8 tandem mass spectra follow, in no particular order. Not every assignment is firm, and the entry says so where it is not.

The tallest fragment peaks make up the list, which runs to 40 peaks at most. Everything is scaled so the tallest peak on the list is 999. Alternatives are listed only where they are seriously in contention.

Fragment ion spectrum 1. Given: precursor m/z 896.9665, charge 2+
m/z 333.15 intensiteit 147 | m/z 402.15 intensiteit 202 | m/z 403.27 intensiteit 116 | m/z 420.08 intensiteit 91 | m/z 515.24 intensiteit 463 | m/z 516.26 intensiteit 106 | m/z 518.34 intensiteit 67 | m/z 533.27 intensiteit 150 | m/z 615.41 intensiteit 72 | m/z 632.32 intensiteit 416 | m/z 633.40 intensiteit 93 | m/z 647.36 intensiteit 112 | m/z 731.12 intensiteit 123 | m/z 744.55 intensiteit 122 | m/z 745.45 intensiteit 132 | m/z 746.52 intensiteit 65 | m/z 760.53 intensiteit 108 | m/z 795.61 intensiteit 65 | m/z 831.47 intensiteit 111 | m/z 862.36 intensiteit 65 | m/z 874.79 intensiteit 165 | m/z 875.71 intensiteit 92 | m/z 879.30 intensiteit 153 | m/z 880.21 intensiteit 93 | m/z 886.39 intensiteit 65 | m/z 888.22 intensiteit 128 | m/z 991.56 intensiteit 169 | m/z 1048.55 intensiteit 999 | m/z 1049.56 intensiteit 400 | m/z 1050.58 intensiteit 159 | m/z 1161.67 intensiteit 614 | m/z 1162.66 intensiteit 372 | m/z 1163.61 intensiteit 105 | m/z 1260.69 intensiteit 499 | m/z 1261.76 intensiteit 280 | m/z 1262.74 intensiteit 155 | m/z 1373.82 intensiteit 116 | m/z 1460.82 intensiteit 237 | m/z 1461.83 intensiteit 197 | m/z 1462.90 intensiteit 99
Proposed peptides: {"(+57.02)-FQSIVIGC(+57.02)ALEDQKK": "favoured, 70%", "anything else": "outside chance, 30%"}
Matched peaks: 518.34 = y4 | 647.36 = y5 | 760.53 = y6 | 831.47 = y7 | 991.56 = y8 | 1048.55 = y9 | 1161.67 = y10 | 1260.69 = y11 | 1373.82 = y12 | 1460.82 = y13 | 731.12 = y13^2 | 333.15 = b2 | 420.08 = b3 | 533.27 = b4 | 632.32 = b5 | 745.45 = b6 | 402.15 = b3-H2O | 515.24 = b4-H2O | 615.41 = b5-NH3 | 888.22 = prec-H2O^2 | 633.40 = b5 M+1 | 746.52 = b6 M+1 | 1049.56 = y9 M+1 | 1162.66 = y10 M+1 | 1261.76 = y11 M+1 | 1461.83 = y13 M+1

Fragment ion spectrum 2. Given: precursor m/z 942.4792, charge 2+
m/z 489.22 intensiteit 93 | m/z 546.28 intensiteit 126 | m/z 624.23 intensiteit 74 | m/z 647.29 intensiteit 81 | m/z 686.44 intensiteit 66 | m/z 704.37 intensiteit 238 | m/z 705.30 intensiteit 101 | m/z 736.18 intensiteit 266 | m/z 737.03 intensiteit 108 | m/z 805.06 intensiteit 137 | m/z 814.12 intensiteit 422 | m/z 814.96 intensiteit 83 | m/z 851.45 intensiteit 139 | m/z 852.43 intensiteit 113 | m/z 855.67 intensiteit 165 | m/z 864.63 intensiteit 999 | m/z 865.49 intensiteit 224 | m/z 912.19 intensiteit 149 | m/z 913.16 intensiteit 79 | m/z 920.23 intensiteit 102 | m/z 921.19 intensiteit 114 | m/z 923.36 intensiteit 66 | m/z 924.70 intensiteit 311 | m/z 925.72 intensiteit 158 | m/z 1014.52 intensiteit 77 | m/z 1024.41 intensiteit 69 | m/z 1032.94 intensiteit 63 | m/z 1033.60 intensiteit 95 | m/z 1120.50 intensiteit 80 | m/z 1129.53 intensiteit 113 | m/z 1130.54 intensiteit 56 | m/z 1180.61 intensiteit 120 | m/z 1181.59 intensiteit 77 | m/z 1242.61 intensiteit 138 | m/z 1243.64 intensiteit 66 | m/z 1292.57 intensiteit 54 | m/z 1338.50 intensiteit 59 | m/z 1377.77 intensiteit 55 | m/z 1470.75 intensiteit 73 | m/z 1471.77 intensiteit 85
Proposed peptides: {"(+43.01)-LTPTSVLDYFGTGSVQR": "probable, 85%", "anything else": "outside chance, 15%"}
Mods: carbamylation on the N-terminus
Matched peaks: 489.22 = y4 | 546.28 = y5 | 647.29 = y6 | 704.37 = y7 | 851.45 = y8 | 1014.52 = y9 | 1129.53 = y10 | 1242.61 = y11 | 814.12 = y15^2 | 864.63 = y16^2 | 1033.60 = b9 | 1180.61 = b10 | 686.44 = y7-H2O | 805.06 = y15-H2O^2 | 624.23 = b6-H2O | 1377.77 = b13-H2O | 705.30 = y7 M+1 | 1130.54 = y10 M+1 | 1181.59 = b10 M+1 | 1243.64 = y11 M+1

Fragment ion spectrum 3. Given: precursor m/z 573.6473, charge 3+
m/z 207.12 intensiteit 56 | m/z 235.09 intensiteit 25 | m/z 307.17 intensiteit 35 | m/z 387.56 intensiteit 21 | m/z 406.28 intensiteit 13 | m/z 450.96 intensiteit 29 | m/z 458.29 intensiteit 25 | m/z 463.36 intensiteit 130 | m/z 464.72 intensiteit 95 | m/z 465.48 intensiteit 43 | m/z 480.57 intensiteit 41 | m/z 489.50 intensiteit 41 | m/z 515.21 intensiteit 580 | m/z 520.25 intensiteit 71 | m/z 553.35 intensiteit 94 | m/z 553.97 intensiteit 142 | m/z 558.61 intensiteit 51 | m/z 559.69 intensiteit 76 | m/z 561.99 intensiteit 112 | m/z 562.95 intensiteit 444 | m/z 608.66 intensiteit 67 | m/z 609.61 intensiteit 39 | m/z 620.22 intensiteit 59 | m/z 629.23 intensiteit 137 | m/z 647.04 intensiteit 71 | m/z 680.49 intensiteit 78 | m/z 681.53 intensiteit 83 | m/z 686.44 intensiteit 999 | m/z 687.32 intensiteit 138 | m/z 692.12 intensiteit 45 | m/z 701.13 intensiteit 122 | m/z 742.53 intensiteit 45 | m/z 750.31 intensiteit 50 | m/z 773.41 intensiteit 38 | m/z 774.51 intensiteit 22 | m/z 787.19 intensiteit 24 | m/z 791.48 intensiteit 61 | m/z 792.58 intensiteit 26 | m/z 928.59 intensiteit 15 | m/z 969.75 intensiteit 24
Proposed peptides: {"DKTIK(+43.01)LWNTLGVC(+57.02)K": "uncertain, 50%", "(+43.01)-DKTIKLWNTLGVC(+57.02)K": "outside chance, 30%", "DK(+43.01)TIKLWNTLGVC(+57.02)K": "outside chance, 5%"}
Matched peaks, taking the likeliest candidate: 307.17 = y2 | 406.28 = y3 | 463.36 = y4 | 791.48 = y7 | 489.50 = y8^2 | 458.29 = b4 | 742.53 = b6 | 928.59 = b7 | 464.72 = b7^2 | 787.19 = b13^2 | 773.41 = y7-H2O | 629.23 = b10^2 or b5 | 774.51 = y7-H2O M+1 | 792.58 = y7 M+1

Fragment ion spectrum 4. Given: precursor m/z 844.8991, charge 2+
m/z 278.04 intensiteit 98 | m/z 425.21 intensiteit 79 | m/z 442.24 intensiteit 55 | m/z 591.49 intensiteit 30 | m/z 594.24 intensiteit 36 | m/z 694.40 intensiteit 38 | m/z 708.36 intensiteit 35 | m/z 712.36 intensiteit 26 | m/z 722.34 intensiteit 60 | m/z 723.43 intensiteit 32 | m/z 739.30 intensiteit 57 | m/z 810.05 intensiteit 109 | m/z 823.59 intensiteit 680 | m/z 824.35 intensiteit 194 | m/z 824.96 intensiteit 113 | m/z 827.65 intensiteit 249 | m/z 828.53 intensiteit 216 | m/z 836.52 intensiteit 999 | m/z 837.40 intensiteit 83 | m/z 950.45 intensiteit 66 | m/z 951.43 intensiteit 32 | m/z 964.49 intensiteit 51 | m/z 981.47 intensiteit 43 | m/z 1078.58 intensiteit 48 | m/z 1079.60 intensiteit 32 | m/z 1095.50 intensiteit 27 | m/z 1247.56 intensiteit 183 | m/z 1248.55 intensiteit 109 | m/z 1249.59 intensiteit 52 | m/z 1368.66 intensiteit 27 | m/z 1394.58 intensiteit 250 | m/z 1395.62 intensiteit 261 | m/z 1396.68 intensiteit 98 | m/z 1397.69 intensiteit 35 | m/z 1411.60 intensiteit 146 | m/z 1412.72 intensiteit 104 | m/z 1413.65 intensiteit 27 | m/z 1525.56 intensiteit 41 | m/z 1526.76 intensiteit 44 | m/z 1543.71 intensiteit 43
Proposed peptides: {"(+43.01)-RIEPAEELNSNDMK": "probable, 85%", "anything else": "outside chance, 15%"}
Mods: carbamylation on the N-terminus
Matched peaks: 278.04 = y2 | 594.24 = y5 | 708.36 = y6 | 950.45 = y8 | 1247.56 = y11 | 442.24 = b3 | 739.30 = b6 | 981.47 = b8 | 1095.50 = b9 | 1411.60 = b12 | 425.21 = b3-NH3 | 722.34 = b6-NH3 | 964.49 = b8-NH3 | 1078.58 = b9-NH3 | 1394.58 = b12-NH3 | 1525.56 = b13-NH3 | 723.43 = b6-NH3 M+1 | 951.43 = y8 M+1 | 1079.60 = b9-NH3 M+1 | 1248.55 = y11 M+1 | 1395.62 = b12-NH3 M+1 | 1412.72 = b12 M+1

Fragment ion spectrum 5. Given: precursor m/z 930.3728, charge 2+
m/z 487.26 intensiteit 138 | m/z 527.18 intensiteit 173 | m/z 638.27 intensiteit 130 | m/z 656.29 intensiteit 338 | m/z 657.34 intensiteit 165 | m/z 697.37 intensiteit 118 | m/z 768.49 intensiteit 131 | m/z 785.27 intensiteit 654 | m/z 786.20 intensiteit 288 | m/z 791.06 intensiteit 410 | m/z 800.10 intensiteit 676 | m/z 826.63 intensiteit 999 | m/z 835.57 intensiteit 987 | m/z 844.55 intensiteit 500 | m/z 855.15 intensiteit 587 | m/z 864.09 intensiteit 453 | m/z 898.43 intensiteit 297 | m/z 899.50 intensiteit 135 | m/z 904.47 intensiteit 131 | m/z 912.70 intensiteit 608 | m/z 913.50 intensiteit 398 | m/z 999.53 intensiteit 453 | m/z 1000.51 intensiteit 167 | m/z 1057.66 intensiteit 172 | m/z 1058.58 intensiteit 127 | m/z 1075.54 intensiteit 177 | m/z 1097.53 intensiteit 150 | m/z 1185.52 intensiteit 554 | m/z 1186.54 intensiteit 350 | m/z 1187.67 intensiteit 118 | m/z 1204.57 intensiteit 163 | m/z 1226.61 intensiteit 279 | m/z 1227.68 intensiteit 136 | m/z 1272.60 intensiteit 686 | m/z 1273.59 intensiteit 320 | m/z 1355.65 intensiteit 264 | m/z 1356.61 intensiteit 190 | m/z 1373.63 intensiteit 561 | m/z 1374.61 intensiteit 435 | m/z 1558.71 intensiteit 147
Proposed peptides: unidentified

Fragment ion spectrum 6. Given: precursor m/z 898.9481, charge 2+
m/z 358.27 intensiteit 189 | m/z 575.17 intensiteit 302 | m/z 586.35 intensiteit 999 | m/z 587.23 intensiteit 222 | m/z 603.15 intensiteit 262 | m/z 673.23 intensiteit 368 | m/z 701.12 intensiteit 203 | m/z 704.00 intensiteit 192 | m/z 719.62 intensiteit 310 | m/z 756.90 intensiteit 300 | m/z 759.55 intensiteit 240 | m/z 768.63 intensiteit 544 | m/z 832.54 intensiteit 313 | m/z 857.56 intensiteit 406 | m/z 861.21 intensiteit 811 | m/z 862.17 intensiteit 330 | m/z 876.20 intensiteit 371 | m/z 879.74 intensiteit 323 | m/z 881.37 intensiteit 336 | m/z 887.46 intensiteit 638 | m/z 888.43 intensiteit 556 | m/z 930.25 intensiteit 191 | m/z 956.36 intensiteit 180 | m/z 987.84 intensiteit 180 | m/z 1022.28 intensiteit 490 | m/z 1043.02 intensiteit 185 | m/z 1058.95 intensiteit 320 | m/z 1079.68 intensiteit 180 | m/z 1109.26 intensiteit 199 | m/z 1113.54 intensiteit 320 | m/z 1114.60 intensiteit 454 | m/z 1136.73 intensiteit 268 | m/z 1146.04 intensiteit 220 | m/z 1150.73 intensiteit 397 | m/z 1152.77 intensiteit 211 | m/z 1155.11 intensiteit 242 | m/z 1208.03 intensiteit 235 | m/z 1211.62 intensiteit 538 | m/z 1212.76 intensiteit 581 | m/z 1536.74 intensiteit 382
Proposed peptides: {"(+57.02)-GADPGMPEPTVLSLLWG": "outside chance, 35%", "anything else": "favoured, 65%"}
Matched peaks: 575.17 = y5 | 888.43 = y8 | 1114.60 = y10 | 1211.62 = y11 | 586.35 = b6 | 587.23 = b6 M+1

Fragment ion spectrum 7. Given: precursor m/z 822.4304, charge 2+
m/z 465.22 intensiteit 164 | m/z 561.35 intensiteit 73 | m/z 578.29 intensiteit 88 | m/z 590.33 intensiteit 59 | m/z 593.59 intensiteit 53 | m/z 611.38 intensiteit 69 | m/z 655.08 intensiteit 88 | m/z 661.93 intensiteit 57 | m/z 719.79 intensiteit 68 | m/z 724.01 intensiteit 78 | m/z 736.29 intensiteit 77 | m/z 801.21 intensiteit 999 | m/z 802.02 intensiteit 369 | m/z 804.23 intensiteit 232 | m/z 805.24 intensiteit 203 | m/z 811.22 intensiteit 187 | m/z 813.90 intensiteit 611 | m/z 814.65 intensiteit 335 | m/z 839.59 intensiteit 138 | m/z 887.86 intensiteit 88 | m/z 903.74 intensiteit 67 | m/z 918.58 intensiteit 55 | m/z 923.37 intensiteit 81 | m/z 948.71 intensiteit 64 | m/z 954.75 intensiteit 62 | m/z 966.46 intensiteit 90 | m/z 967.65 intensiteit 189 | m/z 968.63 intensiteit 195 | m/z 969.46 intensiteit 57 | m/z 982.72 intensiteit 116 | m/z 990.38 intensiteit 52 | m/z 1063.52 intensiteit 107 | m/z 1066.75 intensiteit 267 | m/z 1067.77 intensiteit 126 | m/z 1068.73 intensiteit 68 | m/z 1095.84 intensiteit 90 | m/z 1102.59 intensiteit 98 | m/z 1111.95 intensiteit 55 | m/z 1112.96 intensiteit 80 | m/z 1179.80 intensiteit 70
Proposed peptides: {"(+43.01)-YEEIVKEVSTYIK": "probable, 85%", "anything else": "outside chance, 15%"}
Mods: carbamylation on the N-terminus
Matched peaks: 611.38 = y5 | 839.59 = y7 | 967.65 = y8 | 1066.75 = y9 | 1179.80 = y10 | 590.33 = y10^2 | 655.08 = y11^2 | 465.22 = b3 | 578.29 = b4 | 1102.59 = b9-H2O | 813.90 = prec-H2O^2 | 1067.77 = y9 M+1

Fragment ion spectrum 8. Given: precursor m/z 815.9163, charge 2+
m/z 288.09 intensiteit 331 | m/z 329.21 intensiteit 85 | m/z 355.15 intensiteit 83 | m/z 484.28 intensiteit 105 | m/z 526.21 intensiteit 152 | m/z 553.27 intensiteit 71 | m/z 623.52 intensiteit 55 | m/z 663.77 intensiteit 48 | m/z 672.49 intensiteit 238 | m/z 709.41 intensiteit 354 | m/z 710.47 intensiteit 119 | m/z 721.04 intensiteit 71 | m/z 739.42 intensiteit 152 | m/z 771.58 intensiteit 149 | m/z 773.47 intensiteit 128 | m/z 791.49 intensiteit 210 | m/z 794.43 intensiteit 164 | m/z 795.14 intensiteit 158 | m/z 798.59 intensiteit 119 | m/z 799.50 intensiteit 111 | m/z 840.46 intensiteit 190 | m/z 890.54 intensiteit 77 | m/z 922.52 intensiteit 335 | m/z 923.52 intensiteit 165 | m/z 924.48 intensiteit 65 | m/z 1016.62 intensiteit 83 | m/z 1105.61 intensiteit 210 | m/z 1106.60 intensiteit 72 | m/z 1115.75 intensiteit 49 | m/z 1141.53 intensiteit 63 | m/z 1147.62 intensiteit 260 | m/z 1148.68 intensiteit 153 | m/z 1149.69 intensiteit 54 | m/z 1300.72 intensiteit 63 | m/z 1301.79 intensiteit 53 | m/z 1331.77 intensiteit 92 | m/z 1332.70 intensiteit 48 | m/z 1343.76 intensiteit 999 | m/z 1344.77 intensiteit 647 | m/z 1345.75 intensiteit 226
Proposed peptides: {"(+57.02)-GGKPEPPAMPQPVPTA": "uncertain, 55%", "GGK(+57.02)PEPPAMPQPVPTA": "outside chance, 15%", "anything else": "outside chance, 30%"}
Matched peaks, taking the likeliest candidate: 288.09 = y3 | 484.28 = y5 | 709.41 = y7 | 840.46 = y8 | 1105.61 = y11 | 1331.77 = y13 | 526.21 = b5 | 623.52 = b6 | 791.49 = b8 | 922.52 = b9 | 1147.62 = b11 | 1343.76 = b13 | 672.49 = b13^2 | 721.04 = b14^2 | 771.58 = b15^2 | 773.47 = b8-H2O | 710.47 = y7 M+1 | 923.52 = b9 M+1 | 1106.60 = y11 M+1 | 1148.68 = b11 M+1 | 1332.70 = y13 M+1 | 1344.77 = b13 M+1

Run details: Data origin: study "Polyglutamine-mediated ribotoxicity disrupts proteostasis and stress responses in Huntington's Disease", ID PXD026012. Species listed for the study: Homo sapiens and Mus musculus. Proteolysis: trypsin. Low-resolution MS/MS; allow 0.5 m/z on fragment masses.